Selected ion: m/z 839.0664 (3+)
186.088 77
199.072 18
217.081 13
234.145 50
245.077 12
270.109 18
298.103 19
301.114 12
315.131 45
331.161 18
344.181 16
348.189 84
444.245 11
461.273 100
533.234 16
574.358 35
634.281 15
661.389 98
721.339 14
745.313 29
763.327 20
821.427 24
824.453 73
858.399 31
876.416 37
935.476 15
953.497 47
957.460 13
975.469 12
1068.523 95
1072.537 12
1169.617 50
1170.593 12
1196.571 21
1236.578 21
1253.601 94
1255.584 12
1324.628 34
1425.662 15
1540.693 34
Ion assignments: 186.088 -> b2; 199.072 -> int DT-H2O; 217.081 -> int DT; 234.145 -> y2; 245.077 -> int DE; 298.103 -> b3-NH3; 301.114 -> int GQD; 315.131 -> b3; 331.161 -> y3-NH3; 344.181 -> int TEI; 348.189 -> y3; 444.245 -> y4-NH3; 461.273 -> y4; 533.234 -> b5; 574.358 -> y5; 634.281 -> b6; 661.389 -> y6; 745.313 -> b7-H2O; 763.327 -> b7; 824.453 -> y7; 858.399 -> b8-H2O; 876.416 -> b8; 935.476 -> y8-H2O; 953.497 -> y8; 957.460 -> b9-H2O; 975.469 -> b9; 1068.523 -> y9; 1196.571 -> y10; 1236.578 -> y11-NH3; 1253.601 -> y11; 1324.628 -> y12
Top hit: GQEFATEIVDTAGQDEYSILNSK
Match confidence: 0.99
PTMs: none
Molecular formula: C108H167N27O42
Error: +0.5 ppm
Backbone bonds with an ion: 18 of 22
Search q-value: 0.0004

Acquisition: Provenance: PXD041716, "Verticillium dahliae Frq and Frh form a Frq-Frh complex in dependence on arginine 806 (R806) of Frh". The sample material stems from Verticillium dahliae JR2. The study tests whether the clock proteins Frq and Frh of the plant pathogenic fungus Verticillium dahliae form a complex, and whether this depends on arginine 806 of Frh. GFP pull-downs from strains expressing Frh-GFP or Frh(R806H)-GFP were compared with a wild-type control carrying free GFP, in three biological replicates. Sample details: strain: JR2; material: mycelium; medium: simulated xylem medium; time: 2 days; extract: GFP pull-down eluate. enzyme=trypsin. Instrument | Q Exactive HF. These are deconvoluted peaks, so an ion of higher charge, the precursor included, can appear at its 1+ m/z.